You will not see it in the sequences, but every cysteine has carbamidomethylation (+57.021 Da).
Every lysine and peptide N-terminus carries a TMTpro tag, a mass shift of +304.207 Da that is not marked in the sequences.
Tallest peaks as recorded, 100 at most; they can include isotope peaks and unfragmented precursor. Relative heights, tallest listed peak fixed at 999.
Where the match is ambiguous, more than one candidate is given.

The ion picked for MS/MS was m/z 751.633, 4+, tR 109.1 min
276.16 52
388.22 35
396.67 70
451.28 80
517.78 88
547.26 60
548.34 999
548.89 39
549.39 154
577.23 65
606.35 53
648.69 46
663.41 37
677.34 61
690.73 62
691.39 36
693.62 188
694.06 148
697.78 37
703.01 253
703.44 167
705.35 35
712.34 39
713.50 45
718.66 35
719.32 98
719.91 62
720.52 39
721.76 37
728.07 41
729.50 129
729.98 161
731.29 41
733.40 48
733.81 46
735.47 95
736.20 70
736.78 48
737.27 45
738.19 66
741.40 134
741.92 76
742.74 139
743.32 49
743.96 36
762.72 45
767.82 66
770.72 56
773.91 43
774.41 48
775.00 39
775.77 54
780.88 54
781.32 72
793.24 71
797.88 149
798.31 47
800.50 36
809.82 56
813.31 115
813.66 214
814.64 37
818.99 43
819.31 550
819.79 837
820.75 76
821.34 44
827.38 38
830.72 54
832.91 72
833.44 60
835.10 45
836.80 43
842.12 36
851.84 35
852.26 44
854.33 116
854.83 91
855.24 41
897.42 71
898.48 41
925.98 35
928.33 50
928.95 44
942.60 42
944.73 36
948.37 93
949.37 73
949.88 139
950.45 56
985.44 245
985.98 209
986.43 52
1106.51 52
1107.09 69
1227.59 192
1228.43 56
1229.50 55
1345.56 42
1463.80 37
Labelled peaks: 451.28 is y1 | 663.41 is y3 | 897.42 is y5 | 517.78 is y6 2+ | 925.98 is y13 2+ | 1106.51 is y16 2+ | 741.40 is b10 2+ | 797.88 is b11 2+ | 854.33 is b12 2+ | 985.44 is b14 2+ | 703.01 is b15 3+ | 774.41 is b4-H2O | 548.34 is y2 or b2 | 819.31 is y18 3+ or b18 3+ | 898.48 is y5 iso1
Call: SREDMTEAEQIIFDHFSDPK
Confidence in the match: confident
Modifications: only the fixed ones | Formula: C119[13C]14H205N29[15N]4O43S | Calculated mass: 3002.4941 Da | Intensity explained: 31% | Source protein: Proteasome activator complex subunit 4 (PSME4, H9ET09) | Residues: 1298-1317 | Taxon: Macaca mulatta | Neutral mass: 3002.503 Da | Order not fixed by the main ion series: S1-D4, M5-E7, A8-Q10, F13-D14, F16-S17, D18-P19

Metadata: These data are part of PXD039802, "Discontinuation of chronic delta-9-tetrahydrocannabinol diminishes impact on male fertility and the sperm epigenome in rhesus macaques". The sample was sourced from Macaca mulatta. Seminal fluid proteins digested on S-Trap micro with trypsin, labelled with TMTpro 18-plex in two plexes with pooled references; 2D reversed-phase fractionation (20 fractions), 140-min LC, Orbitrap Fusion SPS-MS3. Experimental condition: run type: fraction series; material: seminal fluid; mixed conditions: pre-THC, moderate THC, heavy THC and post-discontinuation samples plus pooled reference. Digestion was done with trypsin. Instrument of acquisition: Orbitrap Fusion. Fragment tolerance: 0.5 m/z.